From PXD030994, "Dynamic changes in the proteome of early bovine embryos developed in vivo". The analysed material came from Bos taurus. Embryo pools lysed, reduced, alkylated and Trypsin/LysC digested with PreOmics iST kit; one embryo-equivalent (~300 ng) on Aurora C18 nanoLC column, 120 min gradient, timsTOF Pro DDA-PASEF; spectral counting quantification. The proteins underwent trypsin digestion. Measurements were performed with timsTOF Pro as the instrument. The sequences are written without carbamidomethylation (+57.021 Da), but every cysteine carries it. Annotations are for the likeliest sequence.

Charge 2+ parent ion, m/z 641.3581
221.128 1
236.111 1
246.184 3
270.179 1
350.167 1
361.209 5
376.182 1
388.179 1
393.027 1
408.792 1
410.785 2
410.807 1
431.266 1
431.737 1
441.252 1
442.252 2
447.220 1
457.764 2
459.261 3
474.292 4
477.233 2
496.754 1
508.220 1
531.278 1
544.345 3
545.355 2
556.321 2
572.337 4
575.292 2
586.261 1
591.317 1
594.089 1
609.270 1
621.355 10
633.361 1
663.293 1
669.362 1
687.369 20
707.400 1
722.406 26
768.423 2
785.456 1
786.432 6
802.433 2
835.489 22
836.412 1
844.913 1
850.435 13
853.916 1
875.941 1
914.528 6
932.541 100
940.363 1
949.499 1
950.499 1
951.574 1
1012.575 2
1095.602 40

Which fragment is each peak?
y8 932.541 | y9 1095.602 | y6 722.406 | y7 835.489 | internal PLTFID 687.369 | y5 621.355 | y8-18 914.528 | y3 361.209 | internal PLTFI 572.337 | y4 474.292 | internal PLTF 459.261 | y2 246.184 | y8-18^2+ 457.764 | internal TFID 477.233 | b4 447.220 | b3 350.167 | internal FID 376.182

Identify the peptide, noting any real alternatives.
#1 SVYPLTFIDVK [99%]

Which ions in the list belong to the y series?
y2, y3, y4, y5, y6, y7, y8 and y9.

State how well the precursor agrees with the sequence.
Expected m/z 641.3581; deviation 0.0 ppm.

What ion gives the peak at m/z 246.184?
The ion y2 gives the peak at m/z 246.184; it corresponds to the last 2 residues (VK), charge 1+.